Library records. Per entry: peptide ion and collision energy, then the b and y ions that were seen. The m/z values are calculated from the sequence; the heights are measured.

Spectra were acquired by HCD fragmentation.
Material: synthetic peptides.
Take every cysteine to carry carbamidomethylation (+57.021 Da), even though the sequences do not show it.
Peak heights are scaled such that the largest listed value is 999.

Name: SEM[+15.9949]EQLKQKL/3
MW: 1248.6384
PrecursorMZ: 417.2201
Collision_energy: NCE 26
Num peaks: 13
132.102 97 y(1)
217.082 263 b(2)
258.679 21 y(4)^2+
260.197 95 y(2)
379.250 24 y(6)^2+
388.255 46 y(3)
443.771 150 y(7)^2+
516.350 113 y(4)
517.289 999 y(8)^2+
581.810 244 y(9)^2+
629.434 52 y(5)
757.493 40 y(6)
886.536 48 y(7)

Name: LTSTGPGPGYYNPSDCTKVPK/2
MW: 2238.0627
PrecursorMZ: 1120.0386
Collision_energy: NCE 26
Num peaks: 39
147.113 39 y(1)
215.139 50 b(2)
244.166 999 y(2)
343.234 257 y(3)
403.219 23 b(4)
460.240 51 b(5)
471.329 81 y(4)
572.377 49 y(5)
614.314 82 b(7)
732.407 252 y(6)
768.389 28 b(9)
813.385 122 y(14)^2+
841.896 21 y(15)^2+
847.434 52 y(7)
890.422 974 y(16)^2+
918.933 570 y(17)^2+
931.452 128 b(10)
934.466 38 y(8)
969.457 265 y(18)^2+
998.459 387 b(19)^2+
1012.973 402 y(19)^2+
1031.519 559 y(9)
1046.986 24 b(20)^2+
1063.497 94 y(20)^2+
1094.515 129 b(11)
1145.562 303 y(10)
1208.558 193 b(12)
1308.625 239 y(11)
1392.643 25 b(14)
1471.689 61 y(12)
1507.670 77 b(15)
1528.710 23 y(13)
1625.763 179 y(14)
1682.784 42 y(15)
1768.748 37 b(17)
1779.837 76 y(16)
1836.859 47 y(17)
1896.843 35 b(18)
1995.912 176 b(19)

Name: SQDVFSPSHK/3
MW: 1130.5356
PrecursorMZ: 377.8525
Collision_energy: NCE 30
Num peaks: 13
147.113 91 y(1)
216.098 336 b(2)
234.632 221 y(4)^2+
278.148 56 y(5)^2+
284.172 388 y(2)
331.125 716 b(3)
351.682 45 y(6)^2+
371.204 337 y(3)
430.193 206 b(4)
468.257 999 y(4)
555.289 490 y(5)
577.262 46 b(5)
702.357 393 y(6)

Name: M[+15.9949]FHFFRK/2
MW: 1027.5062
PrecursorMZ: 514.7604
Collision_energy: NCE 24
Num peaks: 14
147.113 48 y(1)
295.111 154 b(2)
303.214 71 y(2)
367.708 999 y(5)^2+
432.170 280 b(3)
441.243 119 y(6)^2+
441.708 230 b(6)^2+
450.282 260 y(3)
579.238 84 b(4)
597.351 585 y(4)
726.307 30 b(5)
734.410 527 y(5)
881.478 48 y(6)
882.408 30 b(6)

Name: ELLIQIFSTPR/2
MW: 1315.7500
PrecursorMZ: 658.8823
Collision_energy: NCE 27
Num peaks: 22
175.119 12 y(1)
243.134 572 b(2)
272.172 160 y(2)
304.164 12 y(5)^2+
356.218 546 b(3)
373.219 125 y(3)
424.735 49 y(7)^2+
460.251 248 y(4)
469.302 112 b(4)
481.277 53 y(8)^2+
537.819 28 y(9)^2+
594.361 5 y(10)^2+
597.361 95 b(5)
607.320 655 y(5)
710.445 52 b(6)
720.404 578 y(6)
848.462 999 y(7)
857.513 15 b(7)
944.545 19 b(8)
961.547 430 y(8)
1074.631 185 y(9)
1187.715 3 y(10)